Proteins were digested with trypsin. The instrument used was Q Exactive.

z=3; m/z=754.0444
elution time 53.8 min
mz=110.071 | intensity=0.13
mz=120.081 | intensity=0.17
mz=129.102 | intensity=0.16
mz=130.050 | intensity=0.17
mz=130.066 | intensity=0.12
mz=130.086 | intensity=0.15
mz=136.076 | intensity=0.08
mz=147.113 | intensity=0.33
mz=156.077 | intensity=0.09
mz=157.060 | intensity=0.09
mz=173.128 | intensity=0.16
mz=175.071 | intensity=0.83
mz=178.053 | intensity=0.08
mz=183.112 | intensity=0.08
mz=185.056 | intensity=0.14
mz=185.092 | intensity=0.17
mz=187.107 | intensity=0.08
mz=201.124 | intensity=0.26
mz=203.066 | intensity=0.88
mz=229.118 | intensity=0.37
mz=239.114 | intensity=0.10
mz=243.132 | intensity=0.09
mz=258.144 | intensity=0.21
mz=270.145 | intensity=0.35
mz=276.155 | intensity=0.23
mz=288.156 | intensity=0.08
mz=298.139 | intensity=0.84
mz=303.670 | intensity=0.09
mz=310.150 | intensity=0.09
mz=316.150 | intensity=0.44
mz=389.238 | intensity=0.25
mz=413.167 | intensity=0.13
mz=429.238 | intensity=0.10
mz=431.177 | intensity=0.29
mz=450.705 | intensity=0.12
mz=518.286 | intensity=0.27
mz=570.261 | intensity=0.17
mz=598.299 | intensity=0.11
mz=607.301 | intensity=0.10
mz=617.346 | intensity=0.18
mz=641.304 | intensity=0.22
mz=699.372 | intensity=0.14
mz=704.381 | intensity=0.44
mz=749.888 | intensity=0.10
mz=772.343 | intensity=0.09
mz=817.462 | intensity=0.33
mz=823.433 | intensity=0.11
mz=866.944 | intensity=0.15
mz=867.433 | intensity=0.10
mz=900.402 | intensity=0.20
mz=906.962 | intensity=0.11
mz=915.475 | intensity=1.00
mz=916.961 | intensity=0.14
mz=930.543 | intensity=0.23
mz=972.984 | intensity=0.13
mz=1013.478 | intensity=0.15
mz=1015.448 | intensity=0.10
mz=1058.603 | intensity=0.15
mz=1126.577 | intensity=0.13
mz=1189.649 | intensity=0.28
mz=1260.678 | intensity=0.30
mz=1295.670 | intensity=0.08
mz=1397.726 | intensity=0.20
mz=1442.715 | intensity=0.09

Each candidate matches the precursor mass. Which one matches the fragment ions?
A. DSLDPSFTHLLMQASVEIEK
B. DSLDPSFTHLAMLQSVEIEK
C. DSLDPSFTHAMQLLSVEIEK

C, sequence DSLDPSFTHAMQLLSVEIEK.

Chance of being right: 0.99
Peak annotations: 915.475 is y16 2+, 203.066 is b2, 298.139 is b3-H2O, 175.071 is a2, 704.381 is y6, 316.150 is b3, 229.118 is internal-LD, 817.462 is y7, 147.113 is y1, 1260.678 is y11, 431.177 is b4, 1189.649 is y10, 518.286 is y4, 201.124 is internal-SL, 389.238 is y3, 276.155 is y2, 930.543 is y8, 641.304 is internal-PSFTHA, 258.144 is y2-H2O, 1397.726 is y12, 617.346 is y5, 185.092 is internal-PS, 120.081 is imm(F), 129.102 is y1-H2O, 173.128 is internal-SL-CO, 866.944 is y15 2+, 1058.603 is y9, 130.086 is y1-NH3, 185.056 is b2-H2O, 699.372 is y12 2+, 972.984 is y17 2+, 413.167 is b4-H2O, 110.071 is imm(H), 130.066 is y2-NH3 2+, 906.962 is y16-NH3 2+, 823.433 is y14 2+, 239.114 is internal-TH, 749.888 is y13 2+, 243.132 is internal-EI, 310.150 is internal-THA, 288.156 is a3, 183.112 is internal-SL-H2O, 187.107 is internal-SV